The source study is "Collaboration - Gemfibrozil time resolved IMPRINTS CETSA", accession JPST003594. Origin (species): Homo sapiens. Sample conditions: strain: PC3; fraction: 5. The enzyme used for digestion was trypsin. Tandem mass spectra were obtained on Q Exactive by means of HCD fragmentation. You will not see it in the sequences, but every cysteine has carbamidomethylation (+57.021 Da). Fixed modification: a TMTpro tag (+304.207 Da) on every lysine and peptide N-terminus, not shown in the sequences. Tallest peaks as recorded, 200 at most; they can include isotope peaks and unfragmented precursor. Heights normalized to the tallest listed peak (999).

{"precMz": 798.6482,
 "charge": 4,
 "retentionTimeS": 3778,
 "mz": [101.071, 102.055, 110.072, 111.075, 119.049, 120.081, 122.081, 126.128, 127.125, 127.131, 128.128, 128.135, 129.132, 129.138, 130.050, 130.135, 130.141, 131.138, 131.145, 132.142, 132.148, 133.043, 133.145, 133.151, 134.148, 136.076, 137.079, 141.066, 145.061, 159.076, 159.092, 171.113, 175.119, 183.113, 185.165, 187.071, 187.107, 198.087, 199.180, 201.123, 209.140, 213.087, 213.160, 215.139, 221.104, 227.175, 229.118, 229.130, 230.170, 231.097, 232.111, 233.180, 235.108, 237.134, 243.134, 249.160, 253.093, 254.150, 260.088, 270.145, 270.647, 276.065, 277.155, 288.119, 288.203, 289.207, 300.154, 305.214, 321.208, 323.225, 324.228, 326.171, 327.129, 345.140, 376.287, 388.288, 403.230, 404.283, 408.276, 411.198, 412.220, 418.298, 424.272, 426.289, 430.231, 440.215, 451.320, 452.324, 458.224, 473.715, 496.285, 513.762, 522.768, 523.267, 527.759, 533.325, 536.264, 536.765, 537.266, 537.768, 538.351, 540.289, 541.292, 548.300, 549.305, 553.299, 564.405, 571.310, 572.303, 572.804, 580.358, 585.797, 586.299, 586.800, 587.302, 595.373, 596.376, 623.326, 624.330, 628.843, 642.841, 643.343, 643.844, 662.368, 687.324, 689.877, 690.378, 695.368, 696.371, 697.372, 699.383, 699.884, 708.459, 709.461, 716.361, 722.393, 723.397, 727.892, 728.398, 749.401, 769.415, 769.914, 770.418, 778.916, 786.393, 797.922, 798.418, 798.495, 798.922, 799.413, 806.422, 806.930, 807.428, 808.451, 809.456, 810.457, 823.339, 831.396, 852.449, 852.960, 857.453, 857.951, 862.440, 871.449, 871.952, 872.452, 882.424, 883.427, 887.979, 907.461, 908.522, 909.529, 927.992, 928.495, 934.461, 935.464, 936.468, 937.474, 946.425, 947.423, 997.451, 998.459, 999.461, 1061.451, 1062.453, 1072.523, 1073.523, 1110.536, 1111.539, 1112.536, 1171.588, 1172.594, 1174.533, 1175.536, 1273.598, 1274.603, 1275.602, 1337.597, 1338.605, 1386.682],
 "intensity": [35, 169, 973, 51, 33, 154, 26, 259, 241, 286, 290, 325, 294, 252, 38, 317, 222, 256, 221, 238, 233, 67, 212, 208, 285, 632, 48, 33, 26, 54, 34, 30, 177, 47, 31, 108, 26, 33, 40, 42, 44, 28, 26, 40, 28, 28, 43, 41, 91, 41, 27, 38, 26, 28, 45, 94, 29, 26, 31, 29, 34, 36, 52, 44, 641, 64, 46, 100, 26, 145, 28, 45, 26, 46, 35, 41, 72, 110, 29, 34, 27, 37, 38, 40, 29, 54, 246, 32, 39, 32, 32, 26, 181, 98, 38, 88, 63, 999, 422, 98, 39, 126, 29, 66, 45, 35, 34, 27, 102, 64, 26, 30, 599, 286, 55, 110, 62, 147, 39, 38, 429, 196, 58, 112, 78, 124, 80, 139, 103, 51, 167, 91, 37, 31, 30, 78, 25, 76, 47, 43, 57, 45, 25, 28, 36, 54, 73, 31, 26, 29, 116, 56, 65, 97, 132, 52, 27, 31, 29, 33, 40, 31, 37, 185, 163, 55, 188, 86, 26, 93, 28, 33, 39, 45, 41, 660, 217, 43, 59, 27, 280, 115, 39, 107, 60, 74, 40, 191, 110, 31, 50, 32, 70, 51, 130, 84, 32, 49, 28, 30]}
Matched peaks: 175.119 y1+, 288.203 y2+, 403.230 y3+, 540.289 y4+, 270.647 y4++, 687.324 y5+, 786.393 y6+, 946.425 y7+, 473.715 y7++, 1061.451 y8+, 1174.533 y9+, 1337.597 y10+, 404.283 b1+, 533.325 b2+, 662.368 b3+, 749.401 b4+, 806.422 b5+, 935.464 b6+, 1072.523 b7+, 536.765 b7++, 1171.588 b8+, 586.299 b8++, 642.841 b9++, 699.383 b10++, 727.892 b11++, 871.449 b14++, 927.992 b15++, 623.326 y5-CH4SO+, 722.393 y6-CH4SO+, 882.424 y7-CH4SO+, 997.451 y8-CH4SO+, 1110.536 y9-CH4SO+, 1273.598 y10-CH4SO+, 1386.682 y11-CH4SO+, 527.759 b7-H2O++, 769.415 b12-H2O++, 862.440 b14-H2O++, 376.287 a1+, 141.066 internal GT-H2O, 145.061 internal SG, 159.076 internal GT, 171.113 internal LG, 185.165 internal VI-CO, 187.071 internal GE, 199.180 internal IL-CO, 201.123 internal LD-CO, 209.140 internal HV-CO, 213.160 internal VI, 215.139 internal EL-CO, 227.175 internal IL, 229.118 internal LD, 237.134 internal HV, 243.134 internal EL, 249.160 internal LY-CO, 253.093 internal HD, 276.065 internal DC, 277.155 internal LY, 288.119 internal TGE, 300.154 internal GEL, 345.140 internal GTGE, 102.055 imm(E), 110.072 imm(H), 133.043 imm(C(cam)), 136.076 imm(Y), 305.214 whole tag, 126.128 reporter, 127.125 reporter, 127.131 reporter, 128.128 reporter, 128.135 reporter, 129.132 reporter, 129.138 reporter, 130.135 reporter, 130.141 reporter, 131.138 reporter, 131.145 reporter, 132.142 reporter, 132.148 reporter, 133.145 reporter, 133.151 reporter, 134.148 reporter, 111.075 imm(H) 13C, 137.079 imm(Y) 13C, 289.207 y2+ 13C, 537.266 b7++ 13C, 537.768 b7++ 13C2, 541.292 y4+ 13C, 586.800 b8++ 13C, 587.302 b8++ 13C2, 624.330 y5-CH4SO+ 13C, 643.343 b9++ 13C, 643.844 b9++ 13C2, 699.884 b10++ 13C, 723.397 y6-CH4SO+ 13C, 728.398 b11++ 13C, 769.914 b12-H2O++ 13C, 770.418 b12-H2O++ 13C2, 807.428 b5+ 13C, 871.952 b14++ 13C, 872.452 b14++ 13C2, 883.427 y7-CH4SO+ 13C, 928.495 b15++ 13C, 936.468 b6+ 13C, 937.474 b6+ 13C2, 947.423 y7+ 13C, 998.459 y8-CH4SO+ 13C, 999.461 y8-CH4SO+ 13C2, 1062.453 y8+ 13C, 1073.523 b7+ 13C, 1111.539 y9-CH4SO+ 13C, 1112.536 y9-CH4SO+ 13C2, 1172.594 b8+ 13C, 1175.536 y9+ 13C, 1274.603 y10-CH4SO+ 13C, 1275.602 y10-CH4SO+ 13C2, 1338.605 y10+ 13C
Call: VEESGEHVILGTGELYLDCVM(ox)HDLR (confidence 99%)
Modifications: oxidation on M21
Chemical formula: C131[13C]7H220N34[15N]2O46S2
Matched intensity: 79%
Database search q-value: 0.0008
Protein match: 116 kDa U5 small nuclear ribonucleoprotein component (EFTUD2, Q15029)
Position in protein: 621-645
Protein's organism: Homo sapiens
Neutral mass: 3190.564 Da
Stretches of unproven order: T12-E14